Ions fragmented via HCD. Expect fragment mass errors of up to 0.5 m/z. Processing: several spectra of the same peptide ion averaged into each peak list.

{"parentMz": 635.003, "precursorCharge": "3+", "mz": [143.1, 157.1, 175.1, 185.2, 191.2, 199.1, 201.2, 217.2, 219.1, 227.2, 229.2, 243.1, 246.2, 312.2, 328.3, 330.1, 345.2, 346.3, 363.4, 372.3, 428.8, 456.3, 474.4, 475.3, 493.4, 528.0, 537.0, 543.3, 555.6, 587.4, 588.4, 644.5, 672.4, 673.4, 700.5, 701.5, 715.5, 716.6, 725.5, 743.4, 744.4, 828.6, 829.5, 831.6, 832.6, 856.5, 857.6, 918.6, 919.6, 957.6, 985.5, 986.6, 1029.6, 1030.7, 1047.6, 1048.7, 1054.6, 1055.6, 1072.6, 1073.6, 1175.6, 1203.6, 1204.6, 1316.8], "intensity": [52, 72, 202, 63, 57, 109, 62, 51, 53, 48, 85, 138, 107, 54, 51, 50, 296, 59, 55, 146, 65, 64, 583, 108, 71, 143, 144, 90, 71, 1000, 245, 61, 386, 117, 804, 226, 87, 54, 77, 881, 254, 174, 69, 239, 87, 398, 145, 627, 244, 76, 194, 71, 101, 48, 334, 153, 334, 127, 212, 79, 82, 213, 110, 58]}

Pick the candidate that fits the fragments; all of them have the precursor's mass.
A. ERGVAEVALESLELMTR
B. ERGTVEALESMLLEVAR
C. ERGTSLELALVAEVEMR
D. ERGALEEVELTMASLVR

ERGTVEALESMLLEVAR, choice B.

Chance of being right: 99%
Peaks accounted for:
- 157.1: y1-H2O
- 175.1: y1
- 229.2: y2-NH3
- 246.2: y2
- 328.3: y3-NH3
- 345.2: y3
- 372.3: b7++
- 428.8: b8++
- 456.3: y4-H2O
- 474.4: y4
- 475.3: y4 isotope
- 493.4: b9++
- 528.0: b10-H2O++
- 537.0: b10++
- 543.3: b5
- 587.4: y5
- 588.4: y5 isotope
- 644.5: a6
- 672.4: b6
- 673.4: b6 isotope
- 700.5: y6
- 701.5: y6 isotope
- 715.5: b13++
- 725.5: b7-H2O
- 743.4: b7
- 744.4: b7 isotope
- 831.6: y7
- 832.6: y7 isotope
- 856.5: b8
- 857.6: b8 isotope
- 918.6: y8
- 919.6: y8 isotope
- 985.5: b9
- 986.6: b9 isotope
- 1029.6: y9-H2O
- 1030.7: y9-H2O isotope
- 1047.6: y9
- 1048.7: y9 isotope
- 1054.6: b10-H2O
- 1055.6: b10-H2O isotope
- 1072.6: b10
- 1073.6: b10 isotope
- 1203.6: b11
- 1204.6: b11 isotope
- 1316.8: b12